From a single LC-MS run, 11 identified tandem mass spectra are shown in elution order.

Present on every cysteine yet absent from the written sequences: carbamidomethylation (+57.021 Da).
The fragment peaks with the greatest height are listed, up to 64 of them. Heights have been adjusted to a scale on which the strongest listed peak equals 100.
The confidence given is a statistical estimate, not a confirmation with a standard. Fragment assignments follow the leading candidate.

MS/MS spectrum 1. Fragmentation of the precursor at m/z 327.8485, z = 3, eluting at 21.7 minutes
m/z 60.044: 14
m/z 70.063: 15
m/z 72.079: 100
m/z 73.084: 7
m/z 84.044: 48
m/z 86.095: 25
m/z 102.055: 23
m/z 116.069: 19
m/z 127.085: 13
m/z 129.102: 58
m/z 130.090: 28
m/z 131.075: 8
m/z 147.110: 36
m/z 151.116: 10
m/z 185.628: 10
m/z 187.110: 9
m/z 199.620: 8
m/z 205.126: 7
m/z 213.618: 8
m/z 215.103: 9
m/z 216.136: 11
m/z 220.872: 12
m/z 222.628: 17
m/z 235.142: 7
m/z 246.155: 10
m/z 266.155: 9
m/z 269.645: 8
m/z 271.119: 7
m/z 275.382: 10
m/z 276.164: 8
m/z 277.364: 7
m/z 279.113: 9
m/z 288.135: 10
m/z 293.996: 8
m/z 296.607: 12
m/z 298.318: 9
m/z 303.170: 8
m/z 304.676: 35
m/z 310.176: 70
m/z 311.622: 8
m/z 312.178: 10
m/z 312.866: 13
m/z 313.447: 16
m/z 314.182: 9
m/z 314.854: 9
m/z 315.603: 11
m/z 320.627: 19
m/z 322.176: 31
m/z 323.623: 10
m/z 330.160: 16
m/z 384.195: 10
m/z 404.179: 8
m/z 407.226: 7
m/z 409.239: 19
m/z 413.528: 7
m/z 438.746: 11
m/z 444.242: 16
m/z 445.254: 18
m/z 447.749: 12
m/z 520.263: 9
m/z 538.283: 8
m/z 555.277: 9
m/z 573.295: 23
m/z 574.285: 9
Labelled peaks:
y2 +YK 310.176
y3 +V 409.239
y3++ 205.126
y4 +E 538.283
y4++ 269.645
y7++ +KID 447.749
b2 +SK 216.136
b4 +ID 444.242
b4++ 222.628
b5 +E 573.295
y1-H2O 129.102
y7-H2O++ 438.746
b4-H2O++ 213.618
b5-H2O 555.277
a1 60.044
p-NH3+++ 322.176
immonium V 72.079
immonium E-H2O 84.044
immonium L/I 86.095
immonium E 102.055
Match: SKIDEVYK (probable)
Precursor error: +5.9 ppm
Bonds covered: 5 of 7
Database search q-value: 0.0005
Organism: Haloferax mediterranei

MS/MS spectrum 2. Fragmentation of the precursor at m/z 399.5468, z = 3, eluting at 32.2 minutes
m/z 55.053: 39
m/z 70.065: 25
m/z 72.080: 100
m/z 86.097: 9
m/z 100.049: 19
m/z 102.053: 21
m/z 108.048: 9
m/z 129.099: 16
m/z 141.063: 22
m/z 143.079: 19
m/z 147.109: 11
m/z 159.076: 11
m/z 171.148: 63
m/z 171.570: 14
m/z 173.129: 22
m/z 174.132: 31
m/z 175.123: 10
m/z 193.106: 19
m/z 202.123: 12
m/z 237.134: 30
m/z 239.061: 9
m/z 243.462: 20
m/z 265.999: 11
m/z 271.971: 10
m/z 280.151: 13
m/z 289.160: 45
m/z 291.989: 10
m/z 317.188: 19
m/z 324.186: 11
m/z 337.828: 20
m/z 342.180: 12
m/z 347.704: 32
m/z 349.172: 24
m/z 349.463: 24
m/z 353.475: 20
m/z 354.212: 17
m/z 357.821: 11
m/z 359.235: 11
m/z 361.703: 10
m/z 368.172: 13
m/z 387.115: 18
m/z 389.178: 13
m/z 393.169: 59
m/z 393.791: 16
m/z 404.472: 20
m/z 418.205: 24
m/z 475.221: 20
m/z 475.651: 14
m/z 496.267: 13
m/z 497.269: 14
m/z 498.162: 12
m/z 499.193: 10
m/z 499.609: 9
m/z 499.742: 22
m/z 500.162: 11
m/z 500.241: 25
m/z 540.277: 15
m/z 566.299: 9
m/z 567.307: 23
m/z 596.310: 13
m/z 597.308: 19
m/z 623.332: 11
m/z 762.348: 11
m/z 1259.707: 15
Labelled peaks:
y3 +GGR 289.160
y4 +E 418.205
y5 +G 475.221
y8 +MGV 762.348
y10++ +VH 499.742
b5 566.299
b6 +G 623.332
b7++ +V 361.703
y11-H2O++ 540.277
a2 171.148
VHM internal 368.172
immonium V 72.080
immonium E 102.053
y10++ iso1 500.241
Match: VVVHMGVGEGGR (confident)
Precursor error: +4.5 ppm
Bonds covered: 7 of 11
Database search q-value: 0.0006
Organism: Haloferax mediterranei

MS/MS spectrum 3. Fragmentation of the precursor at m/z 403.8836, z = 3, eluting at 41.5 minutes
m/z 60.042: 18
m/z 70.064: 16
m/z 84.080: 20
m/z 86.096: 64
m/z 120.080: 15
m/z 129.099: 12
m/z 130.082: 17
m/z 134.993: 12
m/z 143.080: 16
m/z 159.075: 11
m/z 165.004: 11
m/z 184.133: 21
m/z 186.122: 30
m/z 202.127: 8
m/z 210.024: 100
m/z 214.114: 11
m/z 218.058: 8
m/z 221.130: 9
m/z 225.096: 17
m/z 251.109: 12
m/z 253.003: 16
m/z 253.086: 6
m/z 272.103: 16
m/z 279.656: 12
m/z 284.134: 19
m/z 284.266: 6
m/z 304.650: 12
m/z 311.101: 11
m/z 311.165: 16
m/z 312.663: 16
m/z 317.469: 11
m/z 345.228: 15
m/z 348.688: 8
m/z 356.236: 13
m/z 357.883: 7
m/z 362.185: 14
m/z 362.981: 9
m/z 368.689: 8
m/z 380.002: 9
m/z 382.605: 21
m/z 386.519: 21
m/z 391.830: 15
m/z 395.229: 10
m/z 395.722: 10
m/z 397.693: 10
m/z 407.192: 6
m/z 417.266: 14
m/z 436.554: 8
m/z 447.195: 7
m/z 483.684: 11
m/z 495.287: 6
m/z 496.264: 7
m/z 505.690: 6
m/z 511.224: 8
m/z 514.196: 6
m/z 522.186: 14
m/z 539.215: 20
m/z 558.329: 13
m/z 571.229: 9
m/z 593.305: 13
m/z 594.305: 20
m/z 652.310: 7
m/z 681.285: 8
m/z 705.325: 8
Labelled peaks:
y3 +LGR 345.228
y6 +AAA 558.329
b5 539.215
b6 +L 652.310
b8++ +AA 397.693
b5-NH3 522.186
b7-H2O 705.325
a5 511.224
immonium L/I 86.096
Match: QHGTDLAAALGR (probable)
Precursor error: +2.3 ppm
Bonds covered: 4 of 11
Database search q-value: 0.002
Organism: Haloferax mediterranei

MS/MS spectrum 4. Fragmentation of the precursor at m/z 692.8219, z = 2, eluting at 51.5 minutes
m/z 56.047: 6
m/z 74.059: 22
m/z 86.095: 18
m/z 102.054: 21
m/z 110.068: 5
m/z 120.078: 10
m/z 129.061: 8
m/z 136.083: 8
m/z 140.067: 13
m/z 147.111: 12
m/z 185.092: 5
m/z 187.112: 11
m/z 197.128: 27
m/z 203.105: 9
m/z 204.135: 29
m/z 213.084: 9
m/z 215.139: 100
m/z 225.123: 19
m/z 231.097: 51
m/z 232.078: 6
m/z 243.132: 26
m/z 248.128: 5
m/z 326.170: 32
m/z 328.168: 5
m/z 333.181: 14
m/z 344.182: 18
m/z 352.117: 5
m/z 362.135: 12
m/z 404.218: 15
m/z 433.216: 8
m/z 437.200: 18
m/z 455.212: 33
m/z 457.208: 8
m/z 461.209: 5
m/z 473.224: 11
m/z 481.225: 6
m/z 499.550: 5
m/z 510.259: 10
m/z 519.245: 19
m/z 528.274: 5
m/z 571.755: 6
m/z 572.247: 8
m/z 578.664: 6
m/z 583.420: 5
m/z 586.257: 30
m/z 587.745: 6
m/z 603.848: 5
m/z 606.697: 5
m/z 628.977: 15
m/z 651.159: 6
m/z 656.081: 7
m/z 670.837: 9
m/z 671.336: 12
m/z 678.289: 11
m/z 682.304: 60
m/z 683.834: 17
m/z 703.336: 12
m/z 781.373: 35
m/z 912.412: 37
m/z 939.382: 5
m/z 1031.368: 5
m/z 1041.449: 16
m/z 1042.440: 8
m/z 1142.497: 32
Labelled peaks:
y1 +K 147.111
y2 +G 204.135
y3 +E 333.181
y4 +A 404.218
y5 +D 519.245
y6 +Y 682.304
y7 +V 781.373
y8 +M 912.412
y9 +E 1041.449
y10 +T 1142.497
y10++ 571.755
b2 +EI 243.132
b3 +T 344.182
b4 +E 473.224
b6 +MV 703.336
b2-H2O 225.123
b3-H2O 326.170
b4-H2O 455.212
b5-H2O 586.257
a1 102.054
a2 215.139
TE-CO internal 203.105
TE internal 231.097
TEM internal 362.135
TEMV internal 461.209
immonium T 74.059
immonium L/I 86.095
Match: EITEMVYDAEGK (confident)
Precursor error: +4.7 ppm
Bonds covered: 10 of 11
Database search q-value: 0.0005
Organism: Haloferax mediterranei

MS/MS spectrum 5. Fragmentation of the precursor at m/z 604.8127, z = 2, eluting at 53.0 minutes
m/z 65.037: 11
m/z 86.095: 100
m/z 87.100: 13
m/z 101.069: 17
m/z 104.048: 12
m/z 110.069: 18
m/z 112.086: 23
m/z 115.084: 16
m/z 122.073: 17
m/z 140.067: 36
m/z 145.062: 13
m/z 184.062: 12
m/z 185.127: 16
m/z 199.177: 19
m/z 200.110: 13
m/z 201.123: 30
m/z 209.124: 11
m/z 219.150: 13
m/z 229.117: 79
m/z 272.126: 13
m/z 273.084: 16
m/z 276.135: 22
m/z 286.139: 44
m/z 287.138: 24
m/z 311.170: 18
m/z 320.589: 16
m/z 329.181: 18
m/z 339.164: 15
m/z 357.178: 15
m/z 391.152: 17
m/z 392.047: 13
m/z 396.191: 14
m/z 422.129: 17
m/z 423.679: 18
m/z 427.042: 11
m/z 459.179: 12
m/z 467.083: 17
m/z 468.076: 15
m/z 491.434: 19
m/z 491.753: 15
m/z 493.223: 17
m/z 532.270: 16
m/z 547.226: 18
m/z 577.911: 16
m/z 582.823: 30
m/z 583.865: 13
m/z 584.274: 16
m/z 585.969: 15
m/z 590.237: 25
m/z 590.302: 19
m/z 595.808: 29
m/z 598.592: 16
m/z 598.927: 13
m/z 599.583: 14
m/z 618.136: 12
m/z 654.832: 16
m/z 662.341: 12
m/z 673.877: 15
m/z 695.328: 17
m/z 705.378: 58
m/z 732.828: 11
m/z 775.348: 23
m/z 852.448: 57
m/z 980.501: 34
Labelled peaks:
y5 493.223
y7 +VI 705.378
y8 +F 852.448
y10 +GA 980.501
b2 +LD 229.117
b3 +G 286.139
b4 +A 357.178
b4-H2O 339.164
a2 201.123
a4 329.181
p-H2O++ 595.808
GAF internal 276.135
immonium L/I 86.095
immonium L/I iso1 87.100
Match: LDGAFVISDSGK (probable)
Precursor error: +2.0 ppm
Bonds covered: 5 of 11
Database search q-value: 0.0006
Organism: Haloferax mediterranei

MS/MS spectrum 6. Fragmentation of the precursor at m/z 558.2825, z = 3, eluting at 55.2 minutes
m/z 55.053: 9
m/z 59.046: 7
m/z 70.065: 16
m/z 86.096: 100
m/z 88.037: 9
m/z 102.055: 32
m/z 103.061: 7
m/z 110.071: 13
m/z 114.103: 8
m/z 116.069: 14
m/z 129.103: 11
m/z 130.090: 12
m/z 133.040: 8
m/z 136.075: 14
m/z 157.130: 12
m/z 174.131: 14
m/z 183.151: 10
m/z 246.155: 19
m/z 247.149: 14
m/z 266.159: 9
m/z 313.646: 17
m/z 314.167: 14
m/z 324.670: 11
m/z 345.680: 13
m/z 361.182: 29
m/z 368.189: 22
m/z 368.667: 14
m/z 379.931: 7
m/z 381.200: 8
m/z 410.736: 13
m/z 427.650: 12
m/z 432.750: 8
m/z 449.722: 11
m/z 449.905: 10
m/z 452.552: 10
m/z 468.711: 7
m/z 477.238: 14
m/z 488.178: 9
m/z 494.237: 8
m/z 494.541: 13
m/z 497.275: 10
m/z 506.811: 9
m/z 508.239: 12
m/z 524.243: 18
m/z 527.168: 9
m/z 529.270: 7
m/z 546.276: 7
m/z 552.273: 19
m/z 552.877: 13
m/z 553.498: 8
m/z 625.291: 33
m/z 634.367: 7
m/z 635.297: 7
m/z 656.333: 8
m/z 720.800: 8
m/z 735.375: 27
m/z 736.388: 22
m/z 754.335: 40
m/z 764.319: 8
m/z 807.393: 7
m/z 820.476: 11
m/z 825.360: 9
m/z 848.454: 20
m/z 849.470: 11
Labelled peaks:
y2 +AR 246.155
y3 +D 361.182
y4 +Y 524.243
y5 +T 625.291
y6 +E 754.335
y7 +A 825.360
b5 508.239
b7 +LN 735.375
b7++ 368.189
b8 +L 848.454
y6-H2O++ 368.667
a2 157.130
p-H2O+++ 552.273
LAE internal 314.167
immonium L/I 86.096
immonium D 88.037
immonium E 102.055
immonium H 110.071
immonium Y 136.075
Match: AIDHALNLAETYDAR (confident)
Precursor error: +2.4 ppm
Bonds covered: 8 of 14
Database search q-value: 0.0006
Organism: Haloferax mediterranei

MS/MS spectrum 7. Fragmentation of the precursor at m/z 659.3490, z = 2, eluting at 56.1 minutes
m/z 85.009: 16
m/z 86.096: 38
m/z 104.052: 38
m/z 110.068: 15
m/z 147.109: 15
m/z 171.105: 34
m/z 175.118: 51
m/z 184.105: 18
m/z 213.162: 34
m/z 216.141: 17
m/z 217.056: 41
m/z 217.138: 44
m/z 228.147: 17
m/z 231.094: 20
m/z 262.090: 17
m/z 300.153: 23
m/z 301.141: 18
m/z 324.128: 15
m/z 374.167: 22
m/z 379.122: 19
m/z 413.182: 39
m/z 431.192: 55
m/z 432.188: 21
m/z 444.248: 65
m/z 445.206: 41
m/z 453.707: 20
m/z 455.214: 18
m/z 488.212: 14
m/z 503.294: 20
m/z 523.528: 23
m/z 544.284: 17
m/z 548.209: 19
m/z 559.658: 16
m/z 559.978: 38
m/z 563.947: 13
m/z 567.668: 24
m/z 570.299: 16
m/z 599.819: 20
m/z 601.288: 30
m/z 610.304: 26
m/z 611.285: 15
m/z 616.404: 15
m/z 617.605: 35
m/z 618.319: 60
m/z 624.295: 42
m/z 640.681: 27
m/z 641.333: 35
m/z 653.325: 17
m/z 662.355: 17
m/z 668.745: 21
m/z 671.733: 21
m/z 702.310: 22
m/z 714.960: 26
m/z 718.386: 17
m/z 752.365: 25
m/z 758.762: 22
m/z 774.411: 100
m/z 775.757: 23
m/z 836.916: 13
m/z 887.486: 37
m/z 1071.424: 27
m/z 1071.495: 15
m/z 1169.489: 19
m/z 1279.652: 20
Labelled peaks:
y1 +R 175.118
y6 618.319
y8 +GV 774.411
y9 +I 887.486
y9++ 444.248
b3 +VAE 300.153
b4 +M 431.192
b5 +I 544.284
y6-NH3 601.288
b4-H2O 413.182
immonium L/I 86.096
immonium M 104.052
Match: VAEMIGVGSDAIR (probable)
Precursor error: +5.8 ppm
Bonds covered: 5 of 12
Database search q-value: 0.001
Organism: Haloferax mediterranei

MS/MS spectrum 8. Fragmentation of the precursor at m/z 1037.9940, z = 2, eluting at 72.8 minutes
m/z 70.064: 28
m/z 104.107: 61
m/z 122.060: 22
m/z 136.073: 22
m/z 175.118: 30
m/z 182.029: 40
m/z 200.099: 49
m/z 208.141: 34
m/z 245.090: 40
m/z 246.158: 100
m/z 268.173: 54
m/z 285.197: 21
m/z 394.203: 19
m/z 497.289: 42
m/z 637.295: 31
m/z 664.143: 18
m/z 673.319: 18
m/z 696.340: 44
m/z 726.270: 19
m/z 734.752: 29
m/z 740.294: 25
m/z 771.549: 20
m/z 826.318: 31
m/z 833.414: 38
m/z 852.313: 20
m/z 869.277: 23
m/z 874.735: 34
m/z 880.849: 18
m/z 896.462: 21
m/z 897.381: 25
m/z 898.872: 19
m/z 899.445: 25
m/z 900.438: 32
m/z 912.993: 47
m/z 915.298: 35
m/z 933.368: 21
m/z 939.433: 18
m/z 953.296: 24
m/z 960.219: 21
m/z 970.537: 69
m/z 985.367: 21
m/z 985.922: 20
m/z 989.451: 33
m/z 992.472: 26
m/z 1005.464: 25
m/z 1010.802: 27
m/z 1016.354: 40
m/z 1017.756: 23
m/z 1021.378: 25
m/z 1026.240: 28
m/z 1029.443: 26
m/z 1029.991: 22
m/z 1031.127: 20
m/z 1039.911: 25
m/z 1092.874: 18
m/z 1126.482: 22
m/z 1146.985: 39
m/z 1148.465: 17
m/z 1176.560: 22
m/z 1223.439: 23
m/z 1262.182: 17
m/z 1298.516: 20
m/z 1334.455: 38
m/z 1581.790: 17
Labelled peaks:
y1 +R 175.118
y2 +A 246.158
y7 833.414
y10 +DLD 1176.560
b4 497.289
b7 +WTD 899.445
y11-H2O++ 637.295
b2-NH3 268.173
immonium P 70.064
Match: KRPDWTDDLDFEVPDAR (probable)
Precursor error: -1.0 ppm
Bonds covered: 5 of 16
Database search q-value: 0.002
Organism: Haloferax mediterranei

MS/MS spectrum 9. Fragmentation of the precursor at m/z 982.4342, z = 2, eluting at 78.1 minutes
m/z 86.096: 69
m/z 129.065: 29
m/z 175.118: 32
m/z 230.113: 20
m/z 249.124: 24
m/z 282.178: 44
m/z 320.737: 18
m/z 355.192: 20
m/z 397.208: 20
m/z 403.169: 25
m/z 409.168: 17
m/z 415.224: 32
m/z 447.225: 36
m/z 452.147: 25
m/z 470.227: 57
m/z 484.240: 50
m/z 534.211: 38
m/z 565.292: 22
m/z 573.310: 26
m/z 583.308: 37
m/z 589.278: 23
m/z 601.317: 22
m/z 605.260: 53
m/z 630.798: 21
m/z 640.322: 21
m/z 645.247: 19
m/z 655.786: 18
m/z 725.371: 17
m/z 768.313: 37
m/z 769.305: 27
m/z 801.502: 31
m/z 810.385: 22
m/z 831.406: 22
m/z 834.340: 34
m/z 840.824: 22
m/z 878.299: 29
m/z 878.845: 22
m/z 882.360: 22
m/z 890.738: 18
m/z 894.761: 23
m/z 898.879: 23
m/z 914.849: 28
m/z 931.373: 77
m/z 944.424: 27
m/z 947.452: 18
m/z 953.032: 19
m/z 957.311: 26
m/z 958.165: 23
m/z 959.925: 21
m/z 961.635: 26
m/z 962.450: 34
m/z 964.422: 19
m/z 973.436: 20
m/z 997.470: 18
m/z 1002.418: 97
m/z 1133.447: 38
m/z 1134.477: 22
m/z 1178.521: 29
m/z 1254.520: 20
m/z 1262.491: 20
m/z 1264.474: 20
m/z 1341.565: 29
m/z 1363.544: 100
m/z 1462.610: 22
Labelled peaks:
y1 +R 175.118
y4 +DED 534.211
y5 +A 605.260
y6 +Y 768.313
y7 +Y 931.373
y8 +A 1002.418
y9 +M 1133.447
y10 +E 1262.491
y11 +T 1363.544
y12 +V 1462.610
y15++ +VDS 882.360
b4 415.224
b6 +SV 601.317
b8 +TE 831.406
b9 +M 962.450
b3-H2O 282.178
b4-H2O 397.208
b5-H2O 484.240
b6-H2O 583.308
b9-H2O 944.424
b11-H2O 1178.521
p-H2O++ 973.436
immonium L/I 86.096
Match: LSVDSVTEMAYYADEDR (confident)
Precursor error: +1.1 ppm
Bonds covered: 12 of 16
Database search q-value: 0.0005
Organism: Haloferax mediterranei

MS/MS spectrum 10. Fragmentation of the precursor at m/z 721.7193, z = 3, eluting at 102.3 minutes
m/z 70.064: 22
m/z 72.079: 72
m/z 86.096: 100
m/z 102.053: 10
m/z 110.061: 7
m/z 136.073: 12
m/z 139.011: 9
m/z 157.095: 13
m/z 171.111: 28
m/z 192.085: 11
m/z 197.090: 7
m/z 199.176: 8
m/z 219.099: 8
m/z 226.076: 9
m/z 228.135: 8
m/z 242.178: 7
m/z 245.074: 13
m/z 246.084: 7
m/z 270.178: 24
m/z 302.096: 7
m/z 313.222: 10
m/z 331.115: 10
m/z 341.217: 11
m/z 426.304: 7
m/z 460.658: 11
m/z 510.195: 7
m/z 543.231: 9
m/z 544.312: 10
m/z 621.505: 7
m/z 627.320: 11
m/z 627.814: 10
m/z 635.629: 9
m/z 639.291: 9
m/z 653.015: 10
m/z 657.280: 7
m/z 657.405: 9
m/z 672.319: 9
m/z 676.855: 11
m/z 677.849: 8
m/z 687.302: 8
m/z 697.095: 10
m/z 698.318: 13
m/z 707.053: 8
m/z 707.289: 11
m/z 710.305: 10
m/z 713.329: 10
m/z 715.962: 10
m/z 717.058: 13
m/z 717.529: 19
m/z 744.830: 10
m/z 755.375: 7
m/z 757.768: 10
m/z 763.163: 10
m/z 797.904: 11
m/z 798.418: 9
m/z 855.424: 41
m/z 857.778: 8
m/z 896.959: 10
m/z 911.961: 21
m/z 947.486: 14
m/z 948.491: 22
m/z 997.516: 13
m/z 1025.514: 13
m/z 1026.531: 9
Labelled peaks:
y7 755.375
y9 +LE 997.516
y12++ +ANA 627.320
y13++ +V 676.855
y15++ +EL 797.904
y16++ +D 855.424
y17++ +I 911.961
y18++ +A 947.486
y20++ +GV 1025.514
b2 +IG 171.111
b3 +V 270.178
b4 +A 341.217
a4 313.222
GV internal 157.095
GVA internal 228.135
DE internal 245.074
immonium V 72.079
immonium L/I 86.096
Match: IGVAIDELVANALEHGGETVR (confident)
Precursor error: +1.4 ppm
Bonds covered: 10 of 20
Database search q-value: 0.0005
Organism: Haloferax mediterranei

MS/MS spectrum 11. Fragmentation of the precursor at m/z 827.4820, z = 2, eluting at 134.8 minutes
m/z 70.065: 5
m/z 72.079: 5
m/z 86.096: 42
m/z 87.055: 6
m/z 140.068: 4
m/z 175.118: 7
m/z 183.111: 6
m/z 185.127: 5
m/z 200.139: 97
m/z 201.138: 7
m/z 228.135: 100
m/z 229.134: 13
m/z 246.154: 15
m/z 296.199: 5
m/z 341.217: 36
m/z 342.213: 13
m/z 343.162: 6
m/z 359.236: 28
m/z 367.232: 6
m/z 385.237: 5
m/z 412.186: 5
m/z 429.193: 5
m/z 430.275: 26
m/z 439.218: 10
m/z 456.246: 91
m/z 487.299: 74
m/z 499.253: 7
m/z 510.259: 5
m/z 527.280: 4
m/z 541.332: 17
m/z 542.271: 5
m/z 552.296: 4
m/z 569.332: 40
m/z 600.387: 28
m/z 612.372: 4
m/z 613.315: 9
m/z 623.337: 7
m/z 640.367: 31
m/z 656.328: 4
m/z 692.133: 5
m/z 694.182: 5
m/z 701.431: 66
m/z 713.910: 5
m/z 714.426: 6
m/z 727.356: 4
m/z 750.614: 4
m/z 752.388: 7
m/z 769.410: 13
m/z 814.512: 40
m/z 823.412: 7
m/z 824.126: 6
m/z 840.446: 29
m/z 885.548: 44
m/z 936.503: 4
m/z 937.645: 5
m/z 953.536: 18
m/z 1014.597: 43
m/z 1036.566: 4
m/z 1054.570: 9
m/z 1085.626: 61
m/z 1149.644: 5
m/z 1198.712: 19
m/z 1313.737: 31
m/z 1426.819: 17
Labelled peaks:
y1 +R 175.118
y2 +A 246.154
y3 +L 359.236
y4 +A 430.275
y5 +G 487.299
y6 +L 600.387
y7 +T 701.431
y8 +I 814.512
y9 +A 885.548
y10 +E 1014.597
y11 +A 1085.626
y12 +I 1198.712
y13 +D 1313.737
y14 +L 1426.819
y14++ 713.910
b2 +NI 228.135
b3 +L 341.217
b4 +D 456.246
b5 +I 569.332
b6 +A 640.367
b7 +E 769.410
b8 +A 840.446
b9 +I 953.536
b10 +T 1054.570
y3-NH3 342.213
b4-NH3 439.218
b5-NH3 552.296
b6-NH3 623.337
b7-NH3 752.388
b8-NH3 823.412
b9-NH3 936.503
b10-H2O 1036.566
b11-H2O 1149.644
a1 87.055
a2 200.139
a5 541.332
a6 612.372
IA internal 185.127
immonium L/I 86.096
Match: NILDIAEAITLGALAR (confident)
Precursor error: +2.0 ppm
Bonds covered: 14 of 15
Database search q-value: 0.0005
Organism: Haloferax mediterranei

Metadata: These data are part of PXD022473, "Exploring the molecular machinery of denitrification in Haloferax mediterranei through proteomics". The analysed material came from Haloferax mediterranei ATCC 33500. Recorded for this sample: strain: R-4 (ATCC 33500); material: membrane fraction (detergent micelles); genotype: wild type; treatment: anaerobic with 50 mM nitrate (denitrifying); time: 6 days anaerobic incubation; medium: 20% salt water with 0.5% yeast extract; extract: Triton X-100 solubilised membrane proteins; method: reversed-phase peptide LC, positive ESI QTOF, Auto MS/MS. Proteolysis: trypsin. The fragments were produced by CID.